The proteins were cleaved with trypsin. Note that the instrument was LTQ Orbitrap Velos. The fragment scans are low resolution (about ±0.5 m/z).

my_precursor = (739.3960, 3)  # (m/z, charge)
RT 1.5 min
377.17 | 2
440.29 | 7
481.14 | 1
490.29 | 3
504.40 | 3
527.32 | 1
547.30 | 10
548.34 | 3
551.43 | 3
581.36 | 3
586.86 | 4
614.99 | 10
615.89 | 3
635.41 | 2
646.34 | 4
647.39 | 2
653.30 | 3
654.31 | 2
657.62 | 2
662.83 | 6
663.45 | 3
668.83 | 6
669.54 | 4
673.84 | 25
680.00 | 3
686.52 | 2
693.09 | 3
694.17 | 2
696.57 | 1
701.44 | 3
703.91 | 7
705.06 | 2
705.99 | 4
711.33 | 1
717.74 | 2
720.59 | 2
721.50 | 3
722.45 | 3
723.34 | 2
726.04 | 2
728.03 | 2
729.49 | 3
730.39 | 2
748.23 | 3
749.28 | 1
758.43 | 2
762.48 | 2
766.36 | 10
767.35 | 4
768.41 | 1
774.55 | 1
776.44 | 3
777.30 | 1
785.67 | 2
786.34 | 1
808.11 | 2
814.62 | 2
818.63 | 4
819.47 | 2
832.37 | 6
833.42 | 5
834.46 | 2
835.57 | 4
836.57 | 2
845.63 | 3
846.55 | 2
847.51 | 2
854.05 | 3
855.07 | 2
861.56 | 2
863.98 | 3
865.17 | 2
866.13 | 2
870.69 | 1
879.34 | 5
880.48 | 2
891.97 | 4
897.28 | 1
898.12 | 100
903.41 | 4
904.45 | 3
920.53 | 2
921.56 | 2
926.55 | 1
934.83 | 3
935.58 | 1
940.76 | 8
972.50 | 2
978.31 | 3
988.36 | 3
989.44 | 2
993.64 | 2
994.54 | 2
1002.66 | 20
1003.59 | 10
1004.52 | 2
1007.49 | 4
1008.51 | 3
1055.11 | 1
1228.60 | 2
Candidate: VIPSIAYTE[Methyl]PEVAWVGLTEK (0.40) / another sequence or form (0.60)
Neutral mass: 2215.166 Da
Explained peaks: y9 or y18^2+ = 1002.66 | y5 = 547.30 | y11^2+ = 614.99 | y7 = 832.37 | y6 = 646.34 | y8 = 903.41 | y5 isotope = 548.34 | y4 = 490.29 | y15^2+ = 854.05 | b9 = 988.36 | b6 = 581.36 | y6 isotope = 647.39 | y3 = 377.17